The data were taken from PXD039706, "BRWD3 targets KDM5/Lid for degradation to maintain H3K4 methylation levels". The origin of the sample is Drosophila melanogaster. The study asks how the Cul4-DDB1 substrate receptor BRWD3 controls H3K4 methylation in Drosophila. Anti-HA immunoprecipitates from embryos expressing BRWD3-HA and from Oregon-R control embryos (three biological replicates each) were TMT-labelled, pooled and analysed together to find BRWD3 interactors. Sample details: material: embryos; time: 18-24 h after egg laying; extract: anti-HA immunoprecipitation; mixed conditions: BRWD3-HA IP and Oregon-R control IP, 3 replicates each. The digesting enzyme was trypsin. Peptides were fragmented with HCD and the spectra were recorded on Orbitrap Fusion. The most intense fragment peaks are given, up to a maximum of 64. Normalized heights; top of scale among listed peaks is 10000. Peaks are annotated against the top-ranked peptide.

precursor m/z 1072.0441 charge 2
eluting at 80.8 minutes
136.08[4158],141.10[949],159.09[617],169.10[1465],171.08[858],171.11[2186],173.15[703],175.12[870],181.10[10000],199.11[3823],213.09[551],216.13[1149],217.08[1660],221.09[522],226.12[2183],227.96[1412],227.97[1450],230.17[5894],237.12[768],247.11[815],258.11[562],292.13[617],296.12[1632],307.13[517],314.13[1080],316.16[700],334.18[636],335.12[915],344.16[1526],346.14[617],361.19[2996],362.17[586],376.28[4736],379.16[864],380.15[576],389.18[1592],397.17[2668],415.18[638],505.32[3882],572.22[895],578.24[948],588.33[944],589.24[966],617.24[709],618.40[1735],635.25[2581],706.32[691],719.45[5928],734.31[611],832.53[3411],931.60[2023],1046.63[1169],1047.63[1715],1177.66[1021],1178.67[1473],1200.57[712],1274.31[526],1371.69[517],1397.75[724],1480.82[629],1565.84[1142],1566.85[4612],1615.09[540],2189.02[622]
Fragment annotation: y(1) +K[TMT6plex] at 376.28; y(2) +E at 505.32; y(3) +L at 618.40; y(4) +T at 719.45; y(5) +I at 832.53; y(6) +V at 931.60; y(7) +D at 1046.63; y(8) +M at 1177.66; y(10) +GY at 1397.75; y(12) +PA at 1565.84; b(2) +TD at 217.08; b(3) +P at 314.13; b(4) +T at 415.18; b(5) +Y at 578.24; b(3)-H2O at 296.12; b(4)-H2O at 397.17; internal-PAG at 226.12; internal-AGY at 292.13; internal-PTY-H2O at 344.16; internal-MDV at 346.14; internal-PTY at 362.17; internal-YPAG at 389.18; internal-PAGYMD at 635.25; Y immonium at 136.08; intact tag at 230.17; y(8) iso1 at 1178.67
Top candidate: TDPTYPAGYMDVITLEK[TMT6plex]
How sure: confident
Modified residues: a TMT 6/10/11-plex tag on K17
Theoretical neutral mass: 2142.0758 Da
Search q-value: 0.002
Source protein: Small ribosomal subunit protein eS4 (RpS4, P41042)
Protein positions: 78-94
Protein's organism: Drosophila melanogaster
Residues the ladder does not order: T1-D2, P6-A7, G8-Y9